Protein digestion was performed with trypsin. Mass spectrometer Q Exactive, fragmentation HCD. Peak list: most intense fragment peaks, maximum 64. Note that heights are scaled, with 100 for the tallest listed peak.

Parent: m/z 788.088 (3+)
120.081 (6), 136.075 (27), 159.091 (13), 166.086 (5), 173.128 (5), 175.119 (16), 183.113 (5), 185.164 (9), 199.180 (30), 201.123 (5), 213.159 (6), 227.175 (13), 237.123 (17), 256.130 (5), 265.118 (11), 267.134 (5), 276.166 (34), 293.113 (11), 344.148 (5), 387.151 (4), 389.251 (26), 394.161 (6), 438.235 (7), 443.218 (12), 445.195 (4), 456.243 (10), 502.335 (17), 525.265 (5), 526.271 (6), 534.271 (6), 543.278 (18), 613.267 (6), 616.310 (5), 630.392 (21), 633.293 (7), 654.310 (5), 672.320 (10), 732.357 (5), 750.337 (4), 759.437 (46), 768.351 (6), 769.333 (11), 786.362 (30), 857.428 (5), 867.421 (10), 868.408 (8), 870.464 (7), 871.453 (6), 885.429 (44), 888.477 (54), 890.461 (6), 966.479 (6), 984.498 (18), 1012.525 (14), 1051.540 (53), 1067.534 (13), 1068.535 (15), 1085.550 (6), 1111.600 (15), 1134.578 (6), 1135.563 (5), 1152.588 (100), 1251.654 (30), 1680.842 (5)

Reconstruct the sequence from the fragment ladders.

At charge 3+, a precursor m/z of 788.088 gives a neutral mass of 2361.242 Da.

y series, reading in from the C-terminus, initial value water plus a proton (19.018):
y1 175.119: +156.101 = R
y2 276.166: +101.047 = T
y3 389.251: +113.085 = L/I
y4 502.335: +113.084 = L/I
y5 630.392: +128.057 = Q
y6 759.437: +129.045 = E
y7 888.477: +129.040 = E
y8 1051.540: +163.063 = Y
y9 1152.588: +101.048 = T
y10 1251.654: +99.066 = V
y(n) 1680.842: +429.188 = residues left unassigned
Beyond the last y ion, up to the whole peptide (MH+): 681.41 = residues left unassigned

b ladder as read from the N-terminus, with a proton (1.007) as the base:
b2 227.175: +226.168 = maybe L/I + L/I
b(n) 1012.525: +785.350 = residues left unassigned
b(n) 1111.600: +99.075 = V

b 227.175 plus y 1680.842 differs from the neutral mass plus two protons by 455.24 = residues left unassigned
b 1012.525 plus y 1680.842 differs from the neutral mass plus two protons by 330.11 = residues left unassigned

From these steps alone: <226.168><455.24><330.11>VVTYEEQLLTR. L = Leu or Ile.

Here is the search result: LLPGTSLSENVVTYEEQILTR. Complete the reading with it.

226.168 Da is LL, whose residues add up to 226.168.
455.24 Da is PGTSL, whose residues add up to 455.238.
330.11 Da is SEN, whose residues add up to 330.118.
Whole peptide: calculated 2361.243 Da, measured 2361.242.

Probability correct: 99%
Interpreted peaks:
175.12 → y(1)
276.17 → y(2)
389.25 → y(3)
502.34 → y(4)
630.39 → y(5)
759.44 → y(6)
888.48 → y(7)
1051.54 → y(8)
526.27 → y(8)^2
1152.59 → y(9)
1251.65 → y(10)
1680.84 → y(14)
1068.54 → y(19)^2
227.18 → b(2)
1012.53 → b(10)
1111.60 → b(11)
870.46 → y(7)-H2O
871.45 → y(7)-NH3
1134.58 → y(9)-H2O
1135.56 → y(9)-NH3
199.18 → a(2)
173.13 → internal-SL-CO
183.11 → internal-SL-H2O
201.12 → internal-SL
237.12 → internal-TY-CO
256.13 → internal-PGT
265.12 → internal-TY
293.11 → internal-YE
387.15 → internal-EEQ
394.16 → internal-TYE
456.24 → internal-PGTSL
543.28 → internal-PGTSLS
136.08 → Y immonium